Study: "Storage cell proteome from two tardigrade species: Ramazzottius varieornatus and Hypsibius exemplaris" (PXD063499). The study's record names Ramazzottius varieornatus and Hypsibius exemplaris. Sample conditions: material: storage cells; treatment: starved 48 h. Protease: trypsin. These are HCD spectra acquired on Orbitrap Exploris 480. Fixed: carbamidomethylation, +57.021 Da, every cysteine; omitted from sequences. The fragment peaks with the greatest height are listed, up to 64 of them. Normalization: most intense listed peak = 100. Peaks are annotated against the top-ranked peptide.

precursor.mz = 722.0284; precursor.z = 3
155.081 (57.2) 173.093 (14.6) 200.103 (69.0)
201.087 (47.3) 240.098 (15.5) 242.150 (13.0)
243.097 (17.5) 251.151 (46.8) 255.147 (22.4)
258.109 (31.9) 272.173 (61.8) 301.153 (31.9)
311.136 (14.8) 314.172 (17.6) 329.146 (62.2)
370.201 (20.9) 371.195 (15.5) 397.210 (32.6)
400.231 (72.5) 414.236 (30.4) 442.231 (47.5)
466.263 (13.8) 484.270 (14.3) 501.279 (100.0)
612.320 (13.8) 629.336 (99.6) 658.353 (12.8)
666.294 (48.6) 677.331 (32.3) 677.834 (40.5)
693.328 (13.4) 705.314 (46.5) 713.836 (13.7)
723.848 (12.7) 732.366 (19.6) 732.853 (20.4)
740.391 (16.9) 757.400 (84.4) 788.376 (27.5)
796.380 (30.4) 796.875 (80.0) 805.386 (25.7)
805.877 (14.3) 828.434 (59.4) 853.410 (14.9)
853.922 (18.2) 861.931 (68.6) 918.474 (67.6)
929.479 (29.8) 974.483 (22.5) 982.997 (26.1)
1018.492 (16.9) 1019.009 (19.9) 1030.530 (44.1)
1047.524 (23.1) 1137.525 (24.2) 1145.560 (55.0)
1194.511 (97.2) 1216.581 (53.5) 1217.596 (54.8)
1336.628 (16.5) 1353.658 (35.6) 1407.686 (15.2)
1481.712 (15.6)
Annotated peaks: 272.173 = y2 +PR | 400.231 = y4 +GA | 501.279 = y5 +T | 629.336 = y6 +Q | 757.400 = y7 +Q | 828.434 = y8 +A | 929.479 = y9 +T | 1030.530 = y10 +T | 1145.560 = y11 +D | 1216.581 = y12 +A | 1353.658 = y13 +H | 677.331 = y13++ | 1481.712 = y14 +Q | 805.386 = y15++ +Q | 861.931 = y16++ +L | 918.474 = y17++ +L | 982.997 = y18++ +E | 200.103 = b3 +AGA | 329.146 = b4 +E | 442.231 = b5 +L | 1407.686 = b14 | 255.147 = y2-NH3 | 612.320 = y6-NH3 | 370.201 = y7-H2O++ | 732.853 = y14-NH3++ | 796.380 = y15-H2O++ | 796.875 = y15-NH3++ | 853.410 = y16-NH3++ | 974.483 = y18-NH3++ | 311.136 = b4-H2O | 1217.596 = b12-H2O | 301.153 = a4 | 414.236 = a5 | 155.081 = internal-TA-H2O | 173.093 = internal-TA | 201.087 = internal-AE | 240.098 = internal-GAE-H2O | 242.150 = internal-LQ | 258.109 = internal-GAE | 314.172 = internal-AEL | 371.195 = internal-GAEL | 677.834 = y13++ isotope
Leading candidate: AGAELLQQHADTTAQQTGAPR
Confidence: 99%
Next best: none
Calculated monoisotopic mass: 2163.0669 Da
Error: -1.6 ppm
Bonds covered: 16 of 20
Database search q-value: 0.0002
Protein's organism: Ramazzottius varieornatus